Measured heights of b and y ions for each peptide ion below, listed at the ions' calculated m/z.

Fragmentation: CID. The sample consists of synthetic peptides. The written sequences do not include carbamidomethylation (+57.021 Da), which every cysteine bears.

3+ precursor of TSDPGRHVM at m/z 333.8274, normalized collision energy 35
| 150.058 | 2 | y(1)+;
| 189.087 | 4 | b(2)+;
| 249.127 | 1 | y(2)+;
| 300.158 | 1 | y(5)++;
| 304.114 | 22 | b(3)+;
| 348.684 | 100 | y(6)++;
| 376.178 | 2 | b(7)++;
| 386.186 | 1 | y(3)+;
| 401.167 | 1 | b(4)+;
| 406.198 | 20 | y(7)++;
| 425.712 | 4 | b(8)++;
| 449.714 | 15 | y(8)++;
| 542.287 | 1 | y(4)+;
| 599.308 | 1 | y(5)+;
| 696.361 | 1 | y(6)+

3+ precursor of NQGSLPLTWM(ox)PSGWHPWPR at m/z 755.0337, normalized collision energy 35
| 243.109 | 6 | b(2)+;
| 272.172 | 1 | y(2)+;
| 278.156 | 1 | y(4)++;
| 300.130 | 2 | b(3)+;
| 346.685 | 1 | y(5)++;
| 387.162 | 2 | b(4)+;
| 458.251 | 1 | y(3)+;
| 468.235 | 1 | y(7)++;
| 500.246 | 3 | b(5)+;
| 511.751 | 1 | y(8)++;
| 555.304 | 2 | y(4)+;
| 560.278 | 3 | y(9)++;
| 597.299 | 1 | b(6)+;
| 633.795 | 3 | y(10)++;
| 692.363 | 1 | y(5)+;
| 710.383 | 1 | b(7)+;
| 726.835 | 7 | y(11)++;
| 777.359 | 5 | y(12)++;
| 811.431 | 1 | b(8)+;
| 833.901 | 1 | y(13)++;
| 854.899 | 1 | b(15)++;
| 878.442 | 1 | y(6)+;
| 882.427 | 100 | y(14)++;
| 903.425 | 1 | b(16)++;
| 935.464 | 1 | y(7)+;
| 938.969 | 14 | y(15)++;
| 982.485 | 11 | y(16)++;
| 996.465 | 1 | b(17)++;
| 997.510 | 1 | b(9)+;
| 1010.996 | 94 | y(17)++;
| 1022.495 | 1 | y(8)+;
| 1044.991 | 1 | b(18)++;
| 1119.548 | 2 | y(9)+;
| 1144.546 | 1 | b(10)+;
| 1266.584 | 1 | y(10)+;
| 1385.652 | 1 | b(13)+;
| 1452.663 | 1 | y(11)+;
| 1553.711 | 1 | y(12)+;
| 1571.731 | 1 | b(14)+

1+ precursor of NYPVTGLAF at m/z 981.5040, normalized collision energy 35
| 350.207 | 1 | y(3)+;
| 375.166 | 1 | b(3)+;
| 407.229 | 1 | y(4)+;
| 474.235 | 1 | b(4)+;
| 508.277 | 15 | y(5)+;
| 575.282 | 5 | b(5)+;
| 632.304 | 5 | b(6)+;
| 704.398 | 100 | y(7)+;
| 745.388 | 58 | b(7)+;
| 816.425 | 73 | b(8)+;
| 867.461 | 5 | y(8)+

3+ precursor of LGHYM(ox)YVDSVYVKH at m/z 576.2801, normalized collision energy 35
| 171.113 | 1 | b(2)+;
| 192.124 | 1 | y(3)++;
| 236.121 | 1 | b(4)++;
| 273.655 | 13 | y(4)++;
| 284.172 | 8 | y(2)+;
| 308.172 | 6 | b(3)+;
| 309.639 | 1 | b(5)++;
| 323.190 | 5 | y(5)++;
| 366.706 | 29 | y(6)++;
| 383.240 | 12 | y(3)+;
| 391.171 | 17 | b(6)++;
| 424.219 | 14 | y(7)++;
| 440.705 | 9 | b(7)++;
| 471.235 | 3 | b(4)+;
| 473.753 | 4 | y(8)++;
| 498.218 | 36 | b(8)++;
| 541.734 | 23 | b(9)++;
| 546.303 | 86 | y(4)+;
| 555.285 | 100 | y(9)++;
| 591.268 | 4 | b(10)++;
| 618.270 | 8 | b(5)+;
| 628.803 | 8 | y(10)++;
| 645.372 | 12 | y(5)+;
| 672.800 | 8 | b(11)++;
| 710.334 | 38 | y(11)++;
| 722.334 | 6 | b(12)++;
| 732.404 | 17 | y(6)+;
| 778.864 | 9 | y(12)++;
| 781.334 | 21 | b(6)+;
| 786.382 | 23 | b(13)++;
| 807.375 | 8 | y(13)++;
| 847.431 | 45 | y(7)+;
| 880.402 | 12 | b(7)+;
| 946.499 | 2 | y(8)+;
| 995.429 | 16 | b(8)+;
| 1082.461 | 12 | b(9)+;
| 1109.563 | 1 | y(9)+;
| 1181.530 | 6 | b(10)+;
| 1256.598 | 1 | y(10)+;
| 1344.593 | 2 | b(11)+;
| 1443.661 | 4 | b(12)+

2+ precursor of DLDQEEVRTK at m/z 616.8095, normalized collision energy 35
| 229.118 | 11 | b(2)+;
| 248.160 | 6 | y(2)+;
| 316.690 | 1 | y(5)++;
| 344.145 | 10 | b(3)+;
| 381.211 | 1 | y(6)++;
| 404.262 | 30 | y(3)+;
| 445.241 | 44 | y(7)++;
| 472.204 | 4 | b(4)+;
| 493.233 | 4 | b(8)++;
| 502.754 | 100 | y(8)++;
| 503.330 | 100 | y(4)+;
| 543.757 | 1 | b(9)++;
| 559.296 | 86 | y(9)++;
| 601.246 | 9 | b(5)+;
| 632.373 | 34 | y(5)+;
| 730.289 | 8 | b(6)+;
| 761.415 | 40 | y(6)+;
| 829.357 | 4 | b(7)+;
| 889.474 | 18 | y(7)+;
| 985.458 | 15 | b(8)+;
| 1004.501 | 22 | y(8)+;
| 1086.506 | 7 | b(9)+;
| 1117.585 | 1 | y(9)+

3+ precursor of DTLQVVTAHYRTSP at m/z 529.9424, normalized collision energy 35
| 203.103 | 1 | y(2)+;
| 217.082 | 8 | b(2)+;
| 304.150 | 1 | y(3)+;
| 312.161 | 17 | y(5)++;
| 330.166 | 3 | b(3)+;
| 380.690 | 2 | y(6)++;
| 416.209 | 4 | y(7)++;
| 458.225 | 33 | b(4)+;
| 460.251 | 1 | y(4)+;
| 466.733 | 22 | y(8)++;
| 483.256 | 1 | b(9)++;
| 516.267 | 23 | y(9)++;
| 557.293 | 5 | b(5)+;
| 565.801 | 52 | y(10)++;
| 623.315 | 2 | y(5)+;
| 629.831 | 54 | y(11)++;
| 656.361 | 8 | b(6)+;
| 686.373 | 100 | y(12)++;
| 693.362 | 1 | b(12)++;
| 736.878 | 20 | b(13)++;
| 736.896 | 20 | y(13)++;
| 757.409 | 1 | b(7)+;
| 760.374 | 1 | y(6)+;
| 828.446 | 2 | b(8)+;
| 831.411 | 1 | y(7)+;
| 932.458 | 1 | y(8)+;
| 965.505 | 1 | b(9)+;
| 1031.527 | 1 | y(9)+

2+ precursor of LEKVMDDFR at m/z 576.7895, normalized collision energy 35
| 175.119 | 4 | y(1)+;
| 235.652 | 1 | b(4)++;
| 243.134 | 5 | b(2)+;
| 301.173 | 1 | b(5)++;
| 322.187 | 100 | y(2)+;
| 358.686 | 1 | b(6)++;
| 371.229 | 11 | b(3)+;
| 416.199 | 1 | b(7)++;
| 437.214 | 26 | y(3)+;
| 455.726 | 72 | y(7)++;
| 470.297 | 30 | b(4)+;
| 520.247 | 11 | y(8)++;
| 552.241 | 12 | y(4)+;
| 601.338 | 5 | b(5)+;
| 683.282 | 58 | y(5)+;
| 716.365 | 28 | b(6)+;
| 782.350 | 55 | y(6)+;
| 831.392 | 84 | b(7)+;
| 910.445 | 19 | y(7)+;
| 978.460 | 3 | b(8)+;
| 1039.488 | 1 | y(8)+